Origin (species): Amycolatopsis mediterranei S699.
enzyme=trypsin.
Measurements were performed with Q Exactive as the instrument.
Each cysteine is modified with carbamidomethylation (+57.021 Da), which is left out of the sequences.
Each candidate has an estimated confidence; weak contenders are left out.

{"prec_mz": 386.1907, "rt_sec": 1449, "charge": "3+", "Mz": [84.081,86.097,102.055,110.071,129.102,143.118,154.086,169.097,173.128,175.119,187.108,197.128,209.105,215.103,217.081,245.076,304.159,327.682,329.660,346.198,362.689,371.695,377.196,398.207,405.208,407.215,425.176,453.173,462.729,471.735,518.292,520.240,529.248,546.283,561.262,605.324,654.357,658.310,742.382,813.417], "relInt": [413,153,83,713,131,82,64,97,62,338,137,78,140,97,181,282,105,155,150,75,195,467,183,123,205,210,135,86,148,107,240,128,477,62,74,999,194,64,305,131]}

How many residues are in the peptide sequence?
Residues: 10.

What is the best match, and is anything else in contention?
* VDEAHSITER, 99%

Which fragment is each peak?
86.097,imm. L/I
102.055,imm. E
110.071,imm. H
175.119,y1
187.108,a2
209.105,int. AH
215.103,b2
217.081,int. DE-CO
245.076,int. DE
304.159,y2
362.689,y6-H2O^2
371.695,y6^2
398.207,y7-H2O^2
405.208,y3
407.215,y7^2
425.176,int. EAHS
453.173,int. DEAH
462.729,y8-H2O^2
471.735,y8^2
518.292,y4
520.240,y9-H2O^2
529.248,y9^2
605.324,y5
742.382,y6
813.417,y7

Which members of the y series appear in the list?
y1, y2, y3, y4, y5, y6, y7, y8 and y9.

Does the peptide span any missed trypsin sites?
Missed cleavages: none.

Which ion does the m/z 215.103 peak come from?
The ion at m/z 215.103 is b2, corresponding to the first 2 residues (VD), charge 1+.